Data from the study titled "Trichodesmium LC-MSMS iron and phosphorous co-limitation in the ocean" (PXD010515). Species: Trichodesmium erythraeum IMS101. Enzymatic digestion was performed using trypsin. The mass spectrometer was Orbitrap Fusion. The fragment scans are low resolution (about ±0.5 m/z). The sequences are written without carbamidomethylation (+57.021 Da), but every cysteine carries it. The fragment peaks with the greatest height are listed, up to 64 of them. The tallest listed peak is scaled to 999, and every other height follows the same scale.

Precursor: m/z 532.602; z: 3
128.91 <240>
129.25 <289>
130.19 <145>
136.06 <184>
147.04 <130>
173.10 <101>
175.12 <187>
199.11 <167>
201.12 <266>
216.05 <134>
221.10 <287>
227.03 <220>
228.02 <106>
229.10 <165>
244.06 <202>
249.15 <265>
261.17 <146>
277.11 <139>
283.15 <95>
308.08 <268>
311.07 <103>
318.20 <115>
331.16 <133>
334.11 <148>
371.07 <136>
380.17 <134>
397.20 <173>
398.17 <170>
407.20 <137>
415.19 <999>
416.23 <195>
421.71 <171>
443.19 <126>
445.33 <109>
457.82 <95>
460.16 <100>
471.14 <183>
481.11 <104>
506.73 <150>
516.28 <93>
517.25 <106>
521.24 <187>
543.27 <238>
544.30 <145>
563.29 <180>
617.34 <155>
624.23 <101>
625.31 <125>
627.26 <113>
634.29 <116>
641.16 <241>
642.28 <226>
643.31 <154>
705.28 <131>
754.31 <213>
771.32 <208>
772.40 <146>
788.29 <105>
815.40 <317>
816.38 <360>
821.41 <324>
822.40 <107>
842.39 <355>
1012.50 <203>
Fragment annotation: 147.04 y1, 261.17 y2, 318.20 y3, 415.19 y4, 543.27 y5, 771.32 y7, 842.39 y8, 421.71 y8(2+), 1012.50 y10, 506.73 y10(2+), 563.29 y11(2+), 308.08 b2, 471.14 b3, 641.16 b5, 754.31 b6, 244.06 y2-NH3, 397.20 y4-H2O, 625.31 y6-NH3, 136.06 immonium Y, 416.23 y4+i
Leading candidate: CM(ox)YLGIAEVKPGNK
Conf.: 0.99
Chemical formula: C69H114N18O21S2; Calculated monoisotopic mass: 1594.7847 Da; Share of listed intensity explained: 39%; Protein's organism: Trichodesmium erythraeum; Neutral mass: 1594.784 Da